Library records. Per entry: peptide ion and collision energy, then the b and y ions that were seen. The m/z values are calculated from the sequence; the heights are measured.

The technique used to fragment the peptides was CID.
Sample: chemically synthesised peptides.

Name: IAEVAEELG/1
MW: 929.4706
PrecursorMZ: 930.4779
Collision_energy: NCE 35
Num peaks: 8
413.24 1 b4
484.28 2 b5
518.25 1 y5
613.32 7 b6
617.31 2 y6
742.36 55 b7
746.36 1 y7
855.45 100 b8

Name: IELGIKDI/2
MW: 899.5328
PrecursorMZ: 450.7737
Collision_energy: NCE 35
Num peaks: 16
132.10 2 y1
243.13 58 b2
247.13 4 y2
329.71 3 y6²⁺
356.22 13 b3
375.22 11 y3
385.23 9 b7²⁺
394.23 6 y7²⁺
413.24 5 b4
488.31 4 y4
526.32 7 b5
545.33 30 y5
654.42 4 b6
658.41 100 y6
769.45 7 b7
787.46 7 y7

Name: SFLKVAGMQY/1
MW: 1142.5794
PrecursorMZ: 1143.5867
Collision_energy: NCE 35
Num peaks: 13
348.19 4 b3
441.18 1 y3
476.29 11 b4
498.20 2 y4
569.24 2 y5
575.36 54 b5
646.39 47 b6
668.31 13 y6
703.41 17 b7
796.40 31 y7
834.45 86 b8
909.49 17 y8
962.51 100 b9

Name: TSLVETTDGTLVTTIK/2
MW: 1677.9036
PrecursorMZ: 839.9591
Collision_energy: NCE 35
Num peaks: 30
260.20 2 y2
302.17 7 b3
361.24 6 y3
401.24 14 b4
462.29 33 y4
524.80 1 y10²⁺
530.28 12 b5
561.36 19 y5
575.32 2 y11²⁺
631.33 10 b6
639.84 2 y12²⁺
674.44 16 y6
689.38 8 y13²⁺
732.38 6 b7
745.92 6 y14²⁺
775.49 15 y7
789.44 1 y15²⁺
832.51 32 y8
847.40 3 b8
904.43 3 b9
947.54 38 y9
1005.47 7 b10
1048.59 50 y10
1118.56 9 b11
1149.64 76 y11
1217.63 21 b12
1278.68 100 y12
1318.67 5 b13
1377.75 37 y13
1532.81 2 b15

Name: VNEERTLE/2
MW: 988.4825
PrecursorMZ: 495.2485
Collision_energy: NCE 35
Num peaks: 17
148.06 12 y1
214.12 29 b2
261.14 8 y2
314.66 4 b5²⁺
343.16 17 b3
362.19 6 y3
365.18 8 b6²⁺
421.72 40 b7²⁺
445.71 38 y7²⁺
472.20 25 b4
518.29 19 y4
628.30 38 b5
647.34 42 y5
729.35 23 b6
776.38 100 y6
842.44 92 b7
890.42 21 y7

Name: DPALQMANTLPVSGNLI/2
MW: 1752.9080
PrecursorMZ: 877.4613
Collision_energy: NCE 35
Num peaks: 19
284.12 1 b3
397.21 2 b4
503.28 10 y5
525.27 3 b5
656.31 4 b6
699.40 100 y7
727.34 8 b7
812.49 85 y8
841.39 6 b8
913.54 3 y9
942.43 7 b9
1027.58 6 y10
1055.52 80 b10
1098.62 3 y11
1229.66 3 y12
1251.64 15 b12
1338.67 2 b13
1357.71 1 y13
1509.74 1 b15

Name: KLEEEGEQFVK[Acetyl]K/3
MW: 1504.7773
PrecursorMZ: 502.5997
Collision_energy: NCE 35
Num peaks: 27
147.11 4 y1
242.19 6 b2
282.18 17 y4²⁺
315.16 5 b5²⁺
317.22 22 y2
343.67 2 b6²⁺
346.21 37 y5²⁺
371.23 14 b3
408.19 29 b7²⁺
410.73 3 y6²⁺
416.29 78 y3
439.24 9 y7²⁺
472.22 63 b8²⁺
545.76 62 b9²⁺
563.36 100 y4
568.29 4 y9²⁺
595.29 15 b10²⁺
629.31 22 b5
632.81 4 y10²⁺
680.34 79 b11²⁺
686.34 12 b6
689.35 2 y11²⁺
691.41 31 y5
815.38 39 b7
877.48 1 y7
943.44 17 b8
1090.51 1 b9

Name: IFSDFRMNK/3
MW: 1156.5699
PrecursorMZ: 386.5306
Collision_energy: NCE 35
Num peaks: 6
261.16 15 b2
348.19 100 b3
449.22 54 y7²⁺
463.22 17 b4
506.24 4 b8²⁺
522.75 68 y8²⁺